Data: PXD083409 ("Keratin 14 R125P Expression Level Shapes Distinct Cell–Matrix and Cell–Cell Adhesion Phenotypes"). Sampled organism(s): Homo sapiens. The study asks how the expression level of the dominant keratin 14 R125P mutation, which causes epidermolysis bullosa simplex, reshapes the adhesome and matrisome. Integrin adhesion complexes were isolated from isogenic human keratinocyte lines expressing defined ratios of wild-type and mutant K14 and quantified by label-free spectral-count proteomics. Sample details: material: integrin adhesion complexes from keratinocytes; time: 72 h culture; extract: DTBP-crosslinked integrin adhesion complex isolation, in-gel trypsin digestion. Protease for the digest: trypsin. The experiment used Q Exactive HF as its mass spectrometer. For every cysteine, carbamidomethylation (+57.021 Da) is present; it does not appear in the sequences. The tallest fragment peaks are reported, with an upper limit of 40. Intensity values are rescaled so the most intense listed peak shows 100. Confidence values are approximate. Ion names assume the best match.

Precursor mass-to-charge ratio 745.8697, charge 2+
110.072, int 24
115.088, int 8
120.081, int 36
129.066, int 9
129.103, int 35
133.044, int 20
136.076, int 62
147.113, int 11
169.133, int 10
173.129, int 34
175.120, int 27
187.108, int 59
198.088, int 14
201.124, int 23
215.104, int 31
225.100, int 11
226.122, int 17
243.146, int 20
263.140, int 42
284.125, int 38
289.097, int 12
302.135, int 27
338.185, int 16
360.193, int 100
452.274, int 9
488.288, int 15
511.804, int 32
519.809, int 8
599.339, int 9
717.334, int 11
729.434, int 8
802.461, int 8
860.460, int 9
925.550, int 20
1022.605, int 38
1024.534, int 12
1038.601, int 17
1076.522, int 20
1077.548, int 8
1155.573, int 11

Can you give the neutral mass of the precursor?
1489.725 Da. Working: subtract the proton mass 1.00728 from the m/z, then multiply by 2.

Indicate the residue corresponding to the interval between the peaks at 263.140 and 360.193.
The gap amounts to 97.053; the matching residue is proline (P) at residue mass 97.053.

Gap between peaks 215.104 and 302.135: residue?
They sit 87.031 apart, and that matches serine (S) (residue mass 87.032).

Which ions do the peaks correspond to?
  263.14 y2+ +PF
  360.19 y3+ +P
  488.29 y4+ +K
  1076.52 y10+
  215.10 b2+ +DV
  302.14 b3+ +S
  284.13 b3-H2O+
  187.11 a2+
  173.13 internal SL-CO
  201.12 internal SL
  243.15 internal NK
  120.08 immonium F
  133.04 immonium C(cam)

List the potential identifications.
DVSLGGCSLNKPPF
Est. probability: 0.99

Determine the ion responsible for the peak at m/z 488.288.
The m/z 488.288 peak is y4+, meaning the last 4 residues (KPPF), charge 1+.